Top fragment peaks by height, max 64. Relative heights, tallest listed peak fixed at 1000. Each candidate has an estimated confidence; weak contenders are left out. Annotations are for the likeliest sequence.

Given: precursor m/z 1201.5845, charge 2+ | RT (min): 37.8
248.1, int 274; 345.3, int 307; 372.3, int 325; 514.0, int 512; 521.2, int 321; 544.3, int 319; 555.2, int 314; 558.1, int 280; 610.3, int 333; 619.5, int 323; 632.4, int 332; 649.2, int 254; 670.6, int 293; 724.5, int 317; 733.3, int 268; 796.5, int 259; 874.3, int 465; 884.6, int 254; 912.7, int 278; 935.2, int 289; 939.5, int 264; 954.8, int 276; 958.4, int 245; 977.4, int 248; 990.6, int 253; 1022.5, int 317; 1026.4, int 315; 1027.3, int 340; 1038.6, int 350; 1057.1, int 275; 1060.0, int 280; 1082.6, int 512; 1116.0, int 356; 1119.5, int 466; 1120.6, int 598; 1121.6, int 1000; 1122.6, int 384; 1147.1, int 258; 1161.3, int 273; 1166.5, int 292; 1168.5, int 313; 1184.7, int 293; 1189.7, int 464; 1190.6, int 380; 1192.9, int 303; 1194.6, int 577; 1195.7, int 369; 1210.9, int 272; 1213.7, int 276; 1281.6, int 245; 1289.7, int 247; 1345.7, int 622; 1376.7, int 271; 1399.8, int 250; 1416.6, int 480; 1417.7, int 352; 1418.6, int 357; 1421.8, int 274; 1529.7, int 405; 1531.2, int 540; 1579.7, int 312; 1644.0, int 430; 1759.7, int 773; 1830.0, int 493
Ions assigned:
- 248.1: y2
- 372.3: a4
- 521.2: y5
- 558.1: b11^2+
- 649.2: y6
- 796.5: y7
- 958.4: a9
- 1026.4: y9
- 1189.7: y10
- 1190.6: y10 isotope
- 1192.9: prec-H2O^2+
- 1213.7: b12
- 1345.7: y12
- 1376.7: b13
- 1399.8: y13-NH3
- 1416.6: y13
- 1417.7: y13 isotope
- 1529.7: y14
- 1644.0: y15
Top hit: KGDVMIDNIAGVYTEFQSGETK - near certain
Modified residues: none
Calculated monoisotopic mass: 2401.1471 Da
Mass error: +3.0 ppm
Matched intensity: 28%
Backbone bonds with an ion: 11 of 21
Observed mass: 2401.154 Da

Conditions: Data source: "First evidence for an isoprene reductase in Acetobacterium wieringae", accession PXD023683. Sample conditions: organism: enrichment culture (Acetobacterium wieringae and Comamonas sp.); material: cells; medium: H2/bicarbonate minimal medium; treatment: isoprene; time: 10 days. Enzyme used for proteolysis: trypsin. Instrument used: Orbitrap Fusion Lumos. Fragmentation used: HCD. Fragments were measured at unit resolution, so match them within 0.5 m/z.